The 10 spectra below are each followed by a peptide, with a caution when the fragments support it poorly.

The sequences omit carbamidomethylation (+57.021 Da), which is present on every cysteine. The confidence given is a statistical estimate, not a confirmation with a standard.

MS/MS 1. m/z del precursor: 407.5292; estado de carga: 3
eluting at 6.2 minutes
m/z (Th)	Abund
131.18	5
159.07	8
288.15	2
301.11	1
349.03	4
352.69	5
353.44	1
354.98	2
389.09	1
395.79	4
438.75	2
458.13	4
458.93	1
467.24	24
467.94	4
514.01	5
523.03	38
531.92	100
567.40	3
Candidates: {"SAEGGDADDKKK": "fairly high"}
Matched intensity: 84%; Cleavages seen: 4 of 11
Fragment assignments:
131.18 a2
159.07 b2
288.15 b3
438.75 y8++
467.24 y9++
523.03 y10-H2O++
531.92 y10++
567.40 y11++

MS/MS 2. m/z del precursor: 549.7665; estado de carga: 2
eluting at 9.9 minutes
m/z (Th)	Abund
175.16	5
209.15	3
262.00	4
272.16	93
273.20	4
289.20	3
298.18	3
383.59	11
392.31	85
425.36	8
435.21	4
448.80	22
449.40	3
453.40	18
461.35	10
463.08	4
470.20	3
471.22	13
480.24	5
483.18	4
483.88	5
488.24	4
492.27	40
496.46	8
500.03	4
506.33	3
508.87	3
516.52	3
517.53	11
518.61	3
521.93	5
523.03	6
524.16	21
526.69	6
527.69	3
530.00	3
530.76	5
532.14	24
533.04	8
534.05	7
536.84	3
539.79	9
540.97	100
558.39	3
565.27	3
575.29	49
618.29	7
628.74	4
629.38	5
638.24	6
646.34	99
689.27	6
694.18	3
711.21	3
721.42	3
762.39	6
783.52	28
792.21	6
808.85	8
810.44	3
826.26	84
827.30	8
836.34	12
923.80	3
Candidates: {"DSLHANTANR": "high"}
Matched intensity: 64%; Cleavages seen: 7 of 9
Fragment assignments:
272.16 y2-NH3
289.20 y2
298.18 b3-H2O
392.31 y7++
425.36 a4
435.21 b4-H2O
448.80 y8++
453.40 b4
461.35 y4
492.27 y9++
506.33 b5-H2O
524.16 b5
540.97 prec-H2O++
558.39 y5-NH3
575.29 y5
629.38 y6-NH3
638.24 b6
646.34 y6
721.42 b7-H2O
783.52 y7
810.44 b8

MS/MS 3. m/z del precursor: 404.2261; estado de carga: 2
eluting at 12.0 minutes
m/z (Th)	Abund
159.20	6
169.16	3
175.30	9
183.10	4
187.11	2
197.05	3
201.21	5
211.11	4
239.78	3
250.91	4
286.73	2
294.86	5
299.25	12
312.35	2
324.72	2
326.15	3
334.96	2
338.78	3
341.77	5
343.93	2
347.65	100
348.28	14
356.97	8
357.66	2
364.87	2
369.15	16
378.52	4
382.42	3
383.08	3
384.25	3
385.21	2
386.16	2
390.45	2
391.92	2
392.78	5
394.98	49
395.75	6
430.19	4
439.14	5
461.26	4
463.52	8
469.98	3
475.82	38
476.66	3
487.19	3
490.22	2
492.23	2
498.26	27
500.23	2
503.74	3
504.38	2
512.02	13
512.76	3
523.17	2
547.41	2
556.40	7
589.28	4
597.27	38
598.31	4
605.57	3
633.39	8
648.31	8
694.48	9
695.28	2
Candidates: {"LPVEGHR": "high"}
Matched intensity: 56%; Cleavages seen: 5 of 6
Fragment assignments:
175.30 y1
183.10 a2
211.11 b2
299.25 y5++
347.65 y6++
369.15 y3
394.98 prec-H2O++
439.14 b4
498.26 y4
597.27 y5
598.31 y5 13C
633.39 b6
694.48 y6
695.28 y6 13C

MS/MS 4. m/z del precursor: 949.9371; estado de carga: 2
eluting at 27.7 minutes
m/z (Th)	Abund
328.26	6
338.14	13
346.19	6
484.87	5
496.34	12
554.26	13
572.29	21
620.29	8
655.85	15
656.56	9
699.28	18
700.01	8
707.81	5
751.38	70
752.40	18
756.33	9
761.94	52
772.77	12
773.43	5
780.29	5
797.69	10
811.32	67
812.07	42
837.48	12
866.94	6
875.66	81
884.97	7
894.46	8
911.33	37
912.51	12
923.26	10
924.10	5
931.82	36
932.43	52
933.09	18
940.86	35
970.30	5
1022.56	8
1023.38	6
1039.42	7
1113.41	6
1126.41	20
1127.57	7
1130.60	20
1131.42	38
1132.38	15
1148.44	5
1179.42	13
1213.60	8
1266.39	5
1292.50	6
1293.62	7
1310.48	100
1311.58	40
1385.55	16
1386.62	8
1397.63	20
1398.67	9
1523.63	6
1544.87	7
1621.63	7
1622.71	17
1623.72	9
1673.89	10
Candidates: {"QPEFSPSSQCPSAHVQL": "high"}
Matched intensity: 48%; Cleavages seen: 10 of 16
Fragment assignments:
338.14 b3-NH3
496.34 y4
572.29 b5-NH3
655.85 y12++
699.28 y13++
751.38 y7
752.40 y7 13C
756.33 b7-NH3
772.77 y14++
837.48 y15++
894.46 y8-NH3
911.33 y8
912.51 y8 13C
940.86 prec-H2O++
970.30 b9-H2O
1039.42 y9
1126.41 y10
1127.57 y10 13C
1148.44 b10
1213.60 y11
1292.50 y12-H2O
1293.62 y12-NH3
1310.48 y12
1311.58 y12 13C
1385.55 b13-H2O
1386.62 b13-H2O 13C
1397.63 y13
1398.67 y13 13C
1523.63 b14-NH3
1621.63 b15-H2O

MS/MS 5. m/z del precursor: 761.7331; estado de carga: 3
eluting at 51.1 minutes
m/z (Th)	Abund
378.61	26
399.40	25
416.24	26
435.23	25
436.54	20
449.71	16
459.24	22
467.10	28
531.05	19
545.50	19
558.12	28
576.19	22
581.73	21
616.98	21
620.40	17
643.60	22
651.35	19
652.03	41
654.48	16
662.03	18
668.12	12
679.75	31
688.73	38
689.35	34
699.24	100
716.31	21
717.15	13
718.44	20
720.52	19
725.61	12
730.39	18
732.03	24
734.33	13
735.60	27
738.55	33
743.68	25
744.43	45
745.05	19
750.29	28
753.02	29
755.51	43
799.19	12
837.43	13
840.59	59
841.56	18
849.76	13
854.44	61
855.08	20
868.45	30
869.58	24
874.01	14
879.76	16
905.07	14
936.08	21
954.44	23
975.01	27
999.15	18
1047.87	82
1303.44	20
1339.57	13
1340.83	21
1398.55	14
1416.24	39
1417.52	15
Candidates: {"(ac)-M(ox)DATVIDELQQILPIEQLR": "fairly high"}
Matched intensity: 31%; Cleavages seen: 9 of 18
Fragment assignments:
416.24 y3
459.24 b4-H2O
545.50 y4
576.19 b5
652.03 b11++
689.35 b6
699.24 b12-H2O++
755.51 y6
854.44 y14++
868.45 y7
954.44 y16++
1047.87 y18++

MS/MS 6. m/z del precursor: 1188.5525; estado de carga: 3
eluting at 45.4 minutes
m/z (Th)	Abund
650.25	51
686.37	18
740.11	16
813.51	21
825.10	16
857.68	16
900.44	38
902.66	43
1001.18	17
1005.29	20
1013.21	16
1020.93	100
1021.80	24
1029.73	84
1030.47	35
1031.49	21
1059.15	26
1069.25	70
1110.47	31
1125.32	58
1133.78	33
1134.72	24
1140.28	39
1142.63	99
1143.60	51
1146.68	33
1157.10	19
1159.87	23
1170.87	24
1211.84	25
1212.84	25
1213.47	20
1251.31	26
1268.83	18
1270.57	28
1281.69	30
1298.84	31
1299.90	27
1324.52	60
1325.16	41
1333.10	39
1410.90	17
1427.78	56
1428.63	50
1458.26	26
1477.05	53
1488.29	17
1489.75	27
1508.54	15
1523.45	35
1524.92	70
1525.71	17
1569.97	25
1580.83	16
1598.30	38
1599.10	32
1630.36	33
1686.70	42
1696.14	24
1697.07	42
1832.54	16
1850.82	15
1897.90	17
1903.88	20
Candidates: {"ISHQFPLNNNDEDPNCAGIEGVLESYFQSLR": "fairly high"}
Matched intensity: 40%; Cleavages seen: 8 of 30
Fragment assignments:
650.25 y5
813.51 y6
900.44 y7
1020.93 y18++
1029.73 y8
1069.25 b19++
1133.78 b20++
1142.63 y9
1143.60 y9 13C
1211.84 b22++
1298.84 y11
1299.90 y11 13C
1333.10 b24++
1427.78 y12
1428.63 y12 13C
1524.92 b13
1580.83 y14-NH3

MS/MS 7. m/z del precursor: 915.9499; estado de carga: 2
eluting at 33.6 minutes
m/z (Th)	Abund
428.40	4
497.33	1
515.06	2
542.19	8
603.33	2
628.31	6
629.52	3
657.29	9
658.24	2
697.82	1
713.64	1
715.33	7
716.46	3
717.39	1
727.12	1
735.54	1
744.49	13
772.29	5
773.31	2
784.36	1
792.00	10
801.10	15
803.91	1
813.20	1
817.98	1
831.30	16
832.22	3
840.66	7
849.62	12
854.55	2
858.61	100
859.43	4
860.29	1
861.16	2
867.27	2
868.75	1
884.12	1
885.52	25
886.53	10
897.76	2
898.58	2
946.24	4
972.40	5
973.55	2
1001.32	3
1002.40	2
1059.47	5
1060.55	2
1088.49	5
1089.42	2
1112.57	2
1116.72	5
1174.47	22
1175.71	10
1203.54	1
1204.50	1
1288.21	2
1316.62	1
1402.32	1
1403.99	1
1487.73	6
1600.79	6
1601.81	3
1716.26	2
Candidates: {"KDALSLSGLSSDPTDLDP": "high"}
Matched intensity: 71%; Cleavages seen: 9 of 17
Fragment assignments:
428.40 b4
542.19 y5-H2O
628.31 b6
657.29 y6
658.24 y6 13C
715.33 b7
716.46 b7 13C
744.49 a8 or b15++
792.00 b16-H2O++
801.10 b16++
849.62 b17-H2O++
858.61 b17++
867.27 b9-H2O
885.52 b9
886.53 b9 13C
946.24 y9
972.40 b10
973.55 b10 13C
1174.47 b12
1487.73 b15
1600.79 b16
1601.81 b16 13C

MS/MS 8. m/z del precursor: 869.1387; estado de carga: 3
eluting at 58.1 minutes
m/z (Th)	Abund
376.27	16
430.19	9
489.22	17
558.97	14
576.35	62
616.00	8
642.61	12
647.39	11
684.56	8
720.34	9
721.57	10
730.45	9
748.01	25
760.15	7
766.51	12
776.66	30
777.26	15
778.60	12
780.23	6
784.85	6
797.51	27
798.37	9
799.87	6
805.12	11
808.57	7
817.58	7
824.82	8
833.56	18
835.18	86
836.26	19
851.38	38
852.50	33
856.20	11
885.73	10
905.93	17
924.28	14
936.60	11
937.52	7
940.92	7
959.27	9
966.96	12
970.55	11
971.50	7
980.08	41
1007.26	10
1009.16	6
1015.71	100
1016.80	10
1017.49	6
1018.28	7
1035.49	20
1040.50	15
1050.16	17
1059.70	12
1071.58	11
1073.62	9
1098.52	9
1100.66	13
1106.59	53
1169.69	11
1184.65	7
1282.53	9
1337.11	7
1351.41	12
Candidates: {"M(ox)LQM(ox)LVLPLIVSSLVTGMASLDNK": "high"}
Matched intensity: 48%; Cleavages seen: 11 of 23
Fragment assignments:
376.27 y3
489.22 y4
576.35 y5
647.39 y6
720.34 b13-H2O++ or a6
778.60 y7
824.82 y16++
835.18 y8
836.26 y8 13C
936.60 y9
937.52 y9 13C
980.08 b18++
1015.71 b19++
1017.49 y10-H2O
1035.49 y10
1050.16 b20-H2O++
1071.58 b9
1106.59 b21-H2O++
1184.65 b10

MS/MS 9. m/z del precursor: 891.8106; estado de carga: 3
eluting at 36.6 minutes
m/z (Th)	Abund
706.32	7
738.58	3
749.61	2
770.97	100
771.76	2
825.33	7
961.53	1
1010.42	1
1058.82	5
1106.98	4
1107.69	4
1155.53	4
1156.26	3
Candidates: {"SLYPPPPPPQHLQM(ox)LPLQLSTFR": "low"}
Fragment assignments:
706.32 y18+++
738.58 y19+++
770.97 y20+++
825.33 y21+++
961.53 y8
1058.82 y18++
1106.98 y19++
1155.53 y20++

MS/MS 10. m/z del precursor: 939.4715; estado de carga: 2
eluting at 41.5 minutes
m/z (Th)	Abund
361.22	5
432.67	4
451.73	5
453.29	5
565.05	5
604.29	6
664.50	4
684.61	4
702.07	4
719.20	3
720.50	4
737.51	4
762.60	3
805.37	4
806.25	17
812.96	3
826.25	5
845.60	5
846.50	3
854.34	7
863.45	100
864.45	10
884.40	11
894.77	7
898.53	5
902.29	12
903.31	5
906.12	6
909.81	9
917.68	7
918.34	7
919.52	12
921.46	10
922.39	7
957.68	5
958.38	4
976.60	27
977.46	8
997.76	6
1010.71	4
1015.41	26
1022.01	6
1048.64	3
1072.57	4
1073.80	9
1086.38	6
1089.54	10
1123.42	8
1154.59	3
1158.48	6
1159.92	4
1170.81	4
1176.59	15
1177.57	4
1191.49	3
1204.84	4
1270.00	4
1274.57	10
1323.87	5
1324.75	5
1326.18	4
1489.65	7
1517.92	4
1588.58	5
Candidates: {"LGVVGEFSLIGSDGWADR": "high"}
Matched intensity: 54%; Cleavages seen: 8 of 17
Fragment assignments:
361.22 y3
604.29 y5
719.20 y6
806.25 y7
863.45 y8
864.45 y8 13C
884.40 b9-H2O
902.29 b9
903.31 b9 13C
958.38 y9-H2O
976.60 y9
977.46 y9 13C
1015.41 b10
1089.54 y10
1158.48 y11-H2O
1176.59 y11
1177.57 y11 13C
1274.57 b13
1517.92 b15

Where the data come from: Species sampled: Mus musculus. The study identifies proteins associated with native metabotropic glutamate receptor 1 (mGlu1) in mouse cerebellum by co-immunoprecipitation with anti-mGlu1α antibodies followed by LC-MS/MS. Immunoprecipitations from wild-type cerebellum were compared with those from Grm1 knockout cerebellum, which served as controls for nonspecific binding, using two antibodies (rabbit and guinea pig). Proteins were digested with trypsin. The spectra come from LTQ Orbitrap, and fragmentation was by CID. Low-resolution MS/MS; allow 0.5 m/z on fragment masses.